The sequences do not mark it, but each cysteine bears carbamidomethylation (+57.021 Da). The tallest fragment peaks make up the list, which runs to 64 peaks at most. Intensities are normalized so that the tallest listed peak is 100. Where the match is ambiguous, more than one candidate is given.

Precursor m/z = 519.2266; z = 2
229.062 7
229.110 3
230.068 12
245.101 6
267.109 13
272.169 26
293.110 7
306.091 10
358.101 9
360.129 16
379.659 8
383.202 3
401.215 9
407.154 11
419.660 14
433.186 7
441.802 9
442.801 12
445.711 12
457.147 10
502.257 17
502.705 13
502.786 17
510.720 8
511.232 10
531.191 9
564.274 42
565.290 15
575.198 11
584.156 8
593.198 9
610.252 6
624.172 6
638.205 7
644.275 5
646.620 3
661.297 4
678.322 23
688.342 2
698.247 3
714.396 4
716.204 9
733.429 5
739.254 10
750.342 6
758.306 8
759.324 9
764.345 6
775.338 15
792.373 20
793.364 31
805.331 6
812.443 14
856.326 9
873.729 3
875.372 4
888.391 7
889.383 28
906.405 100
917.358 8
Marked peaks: 906.405 (y7), 564.274 (y4), 889.383 (y7-NH3), 272.169 (y2), 678.322 (y5), 792.373 (y6), 360.129 (b3), 775.338 (y6-NH3), 407.154 (internal NYE), 457.147 (b4-NH3), 401.215 (y3), 510.720 (precursor-NH3^2+), 888.391 (y7-H2O), 229.062 (b2-NH3), 293.110 (internal YE), 661.297 (y5-NH3), 383.202 (y3-H2O)
First choice: MNNNYEPR
Certainty: very high, 99%
Chemical formula: C42H64N14O15S; Precursor error: -0.9 ppm; Share of listed intensity explained: 46%; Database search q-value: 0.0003; Protein's organism: Homo sapiens; Termini: one end was not made by the enzyme; Order not shown by the fragments: P7-R8

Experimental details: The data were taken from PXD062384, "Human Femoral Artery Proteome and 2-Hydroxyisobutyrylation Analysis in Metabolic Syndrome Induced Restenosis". The specimen is from Homo sapiens. The proteins had been digested by trypsin. Instrument used: timsTOF Pro. Fragment peaks have been charge-reduced to 1+ wherever their charge could be determined.